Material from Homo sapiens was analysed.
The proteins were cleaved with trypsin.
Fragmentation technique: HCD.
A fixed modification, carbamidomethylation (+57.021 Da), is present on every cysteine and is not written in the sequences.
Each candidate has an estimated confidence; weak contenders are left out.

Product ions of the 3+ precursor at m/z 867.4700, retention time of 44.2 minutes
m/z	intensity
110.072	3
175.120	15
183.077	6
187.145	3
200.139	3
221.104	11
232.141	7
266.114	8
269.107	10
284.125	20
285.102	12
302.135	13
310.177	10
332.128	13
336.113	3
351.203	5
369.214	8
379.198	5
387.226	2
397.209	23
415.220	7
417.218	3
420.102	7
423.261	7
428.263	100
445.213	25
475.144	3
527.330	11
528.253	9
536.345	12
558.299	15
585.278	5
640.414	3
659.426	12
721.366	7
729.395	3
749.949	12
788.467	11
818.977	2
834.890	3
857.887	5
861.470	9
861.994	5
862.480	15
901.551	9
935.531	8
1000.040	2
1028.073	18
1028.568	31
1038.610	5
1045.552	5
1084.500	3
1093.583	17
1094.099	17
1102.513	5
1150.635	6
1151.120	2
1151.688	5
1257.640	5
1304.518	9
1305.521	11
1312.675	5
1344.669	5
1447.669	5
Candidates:
1) EATIMGQFSHPHILHLEGVVTKR (confidence 0.90)
Modified residues: none; Molecular formula: C116H186N34O32S; Calculated monoisotopic mass: 2599.3693 Da; Cleavages seen: 12 of 22; From protein: Ephrin type-A receptor 1 (EPHA1, P21709); Measured neutral mass: 2599.388 Da; Residues the ladder does not order: E1-T3, G6-Q7, S9-H10, P11-I13, G18-K22
Labelled peaks: 110.072 imm(H) | 175.120 y1 | 183.077 b2-18 | 284.125 b3-18 | 302.135 b3 | 387.226 a4 | 397.209 b4-18 | 415.220 b4 | 417.218 internal ATIM | 528.253 b5-18 | 585.278 b6-18 | 659.426 y6 | 749.949 y13(2+) | 788.467 y7 | 861.470 precursor-18(3+) | 861.994 y15(2+) | 901.551 y8 | 935.531 y16(2+) | 1028.073 y18(2+) | 1028.568 y18(2+) iso1 | 1038.610 y9 | 1084.500 b10-18 | 1093.583 y19(2+) | 1102.513 b10 | 1151.688 y10